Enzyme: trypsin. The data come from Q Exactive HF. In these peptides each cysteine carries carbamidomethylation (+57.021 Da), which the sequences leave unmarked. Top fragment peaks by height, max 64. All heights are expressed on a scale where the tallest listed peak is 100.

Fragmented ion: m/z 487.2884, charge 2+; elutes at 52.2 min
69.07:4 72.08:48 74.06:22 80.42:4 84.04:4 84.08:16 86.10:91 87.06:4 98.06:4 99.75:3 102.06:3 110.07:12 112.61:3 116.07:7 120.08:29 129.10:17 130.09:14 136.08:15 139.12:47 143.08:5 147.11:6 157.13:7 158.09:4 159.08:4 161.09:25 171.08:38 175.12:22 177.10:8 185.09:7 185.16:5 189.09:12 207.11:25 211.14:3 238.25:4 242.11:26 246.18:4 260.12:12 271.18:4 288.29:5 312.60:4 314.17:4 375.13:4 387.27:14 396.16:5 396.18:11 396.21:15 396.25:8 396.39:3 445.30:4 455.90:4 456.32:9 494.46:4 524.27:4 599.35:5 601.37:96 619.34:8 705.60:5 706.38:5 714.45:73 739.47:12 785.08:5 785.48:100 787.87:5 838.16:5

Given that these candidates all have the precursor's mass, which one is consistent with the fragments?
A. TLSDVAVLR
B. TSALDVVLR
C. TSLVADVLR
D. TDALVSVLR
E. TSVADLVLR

Option B, TSALDVVLR. Count of matched b and y ions: 2 for A, 7 for B, 4 for C, 2 for D and 4 for E.

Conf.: secure, 98%
Ions assigned: 785.48 [y7] | 601.37 [y5] | 86.10 [imm(L/I)] | 714.45 [y6] | 72.08 [imm(V)] | 171.08 [b2-18] | 242.11 [b3-18] | 161.09 [a2] | 175.12 [y1] | 74.06 [a1] | 387.27 [y3] | 260.12 [b3] | 189.09 [b2] | 314.17 [DVV internal] | 271.18 [y2-17] | 159.08 [SA internal] | 158.09 [y1-17]